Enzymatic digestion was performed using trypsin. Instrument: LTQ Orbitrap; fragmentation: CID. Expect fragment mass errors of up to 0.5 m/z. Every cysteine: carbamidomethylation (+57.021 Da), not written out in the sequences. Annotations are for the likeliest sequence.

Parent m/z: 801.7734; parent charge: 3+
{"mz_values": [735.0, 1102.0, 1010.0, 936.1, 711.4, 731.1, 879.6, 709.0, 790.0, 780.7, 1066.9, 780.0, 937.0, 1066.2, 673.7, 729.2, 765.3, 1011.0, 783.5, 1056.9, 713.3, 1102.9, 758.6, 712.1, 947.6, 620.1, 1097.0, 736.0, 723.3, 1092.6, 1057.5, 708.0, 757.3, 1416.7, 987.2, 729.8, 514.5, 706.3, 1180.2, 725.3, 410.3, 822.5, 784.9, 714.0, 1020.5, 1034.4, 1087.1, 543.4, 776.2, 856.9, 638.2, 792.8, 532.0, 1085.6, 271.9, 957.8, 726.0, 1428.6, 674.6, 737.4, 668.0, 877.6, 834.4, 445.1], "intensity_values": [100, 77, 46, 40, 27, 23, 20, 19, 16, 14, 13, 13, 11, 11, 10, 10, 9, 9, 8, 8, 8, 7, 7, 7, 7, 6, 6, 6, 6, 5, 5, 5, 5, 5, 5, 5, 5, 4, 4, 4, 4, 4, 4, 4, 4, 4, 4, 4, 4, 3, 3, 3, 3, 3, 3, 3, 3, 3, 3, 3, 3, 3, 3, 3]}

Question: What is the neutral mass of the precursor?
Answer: 2402.298 Da, from (m/z − 1.00728) × 3.

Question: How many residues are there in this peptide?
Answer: A total of 21 residues.

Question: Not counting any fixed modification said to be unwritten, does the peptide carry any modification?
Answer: Yes, the following: oxidation on M5.

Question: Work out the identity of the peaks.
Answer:
y_8: 957.8
y_9: 1085.6
y_12: 1416.7
y_12^2+: 709.0
y_13^2+: 765.3
y_14^2+: 822.5
y_15^2+: 879.6
y_16^2+: 936.1
y_17^2+: 1010.0
y_17^3+: 673.7
y_18^2+: 1066.9
y_18^3+: 711.4
y_19^2+: 1102.0
y_19^3+: 735.0
b_14^2+: 780.7
y_6-H2O: 713.3
y_19-H2O^3+: 729.2

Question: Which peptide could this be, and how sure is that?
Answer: TVALM[Oxidation]NNNIDTDQIIPKVFLK
Reliability: 99%

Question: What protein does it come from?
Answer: 3-isopropylmalate dehydratase small subunit (leuD, A0A2T5IAV1), residues 11 to 31.

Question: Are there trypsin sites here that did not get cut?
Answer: No cut occurred after K17, so the count is 1.